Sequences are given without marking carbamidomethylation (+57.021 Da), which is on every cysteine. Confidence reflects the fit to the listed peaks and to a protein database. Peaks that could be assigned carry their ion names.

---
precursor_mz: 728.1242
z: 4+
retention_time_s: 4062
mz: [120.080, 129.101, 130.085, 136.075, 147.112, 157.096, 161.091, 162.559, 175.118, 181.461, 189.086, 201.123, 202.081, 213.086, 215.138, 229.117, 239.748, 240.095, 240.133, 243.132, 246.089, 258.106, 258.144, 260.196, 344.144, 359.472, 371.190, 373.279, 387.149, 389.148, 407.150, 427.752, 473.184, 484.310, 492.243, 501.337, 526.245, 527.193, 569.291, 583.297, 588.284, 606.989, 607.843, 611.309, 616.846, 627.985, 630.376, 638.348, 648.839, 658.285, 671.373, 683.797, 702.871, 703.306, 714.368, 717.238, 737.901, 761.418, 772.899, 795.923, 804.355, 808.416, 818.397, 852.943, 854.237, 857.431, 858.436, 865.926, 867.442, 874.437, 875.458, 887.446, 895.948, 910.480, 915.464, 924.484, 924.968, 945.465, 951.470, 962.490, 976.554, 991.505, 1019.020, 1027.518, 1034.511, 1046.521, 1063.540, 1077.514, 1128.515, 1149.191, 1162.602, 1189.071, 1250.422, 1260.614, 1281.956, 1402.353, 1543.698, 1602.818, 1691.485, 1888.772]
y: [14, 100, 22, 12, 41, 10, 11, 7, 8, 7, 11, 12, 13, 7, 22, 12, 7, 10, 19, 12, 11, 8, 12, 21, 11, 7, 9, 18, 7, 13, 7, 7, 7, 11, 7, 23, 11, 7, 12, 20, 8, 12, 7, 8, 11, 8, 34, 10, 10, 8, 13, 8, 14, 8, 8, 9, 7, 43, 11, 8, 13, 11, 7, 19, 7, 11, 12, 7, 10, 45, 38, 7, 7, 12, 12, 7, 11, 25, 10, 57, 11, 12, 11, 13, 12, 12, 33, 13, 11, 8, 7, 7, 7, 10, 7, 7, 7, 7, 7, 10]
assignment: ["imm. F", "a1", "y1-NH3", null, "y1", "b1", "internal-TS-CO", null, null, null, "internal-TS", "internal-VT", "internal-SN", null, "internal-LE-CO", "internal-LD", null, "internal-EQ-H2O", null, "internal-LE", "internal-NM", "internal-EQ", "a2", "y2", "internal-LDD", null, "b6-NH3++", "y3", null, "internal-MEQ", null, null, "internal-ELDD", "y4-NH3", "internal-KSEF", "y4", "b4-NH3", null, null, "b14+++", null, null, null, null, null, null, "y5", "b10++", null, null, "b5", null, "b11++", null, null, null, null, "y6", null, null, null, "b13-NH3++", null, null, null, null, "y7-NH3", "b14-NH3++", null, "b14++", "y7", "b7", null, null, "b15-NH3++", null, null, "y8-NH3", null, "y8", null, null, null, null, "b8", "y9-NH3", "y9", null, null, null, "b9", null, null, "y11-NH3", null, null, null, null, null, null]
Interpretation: (+43.01)-LEKEKSEFKLELDDVTSNMEQIIK 0.99
PTMs: carbamylation on the N-terminus
Chemical formula: C126H209N31O45S
Precursor error: -2.1 ppm
Intensity explained: 64%
Cleavages seen: 17 of 23
Order not fixed by the main ion series: E2-K5, S6-E7, L12-D14

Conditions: Derived from Homo sapiens. Sample conditions: clinical group: histologically normal; time: fetal; material: heart; extract: basic reversed-phase peptide fractionation; method: basic reversed-phase fractionation, LTQ Orbitrap Elite; fraction: 07. The protein sample was treated with trypsin for digestion. Fragmentation method: HCD.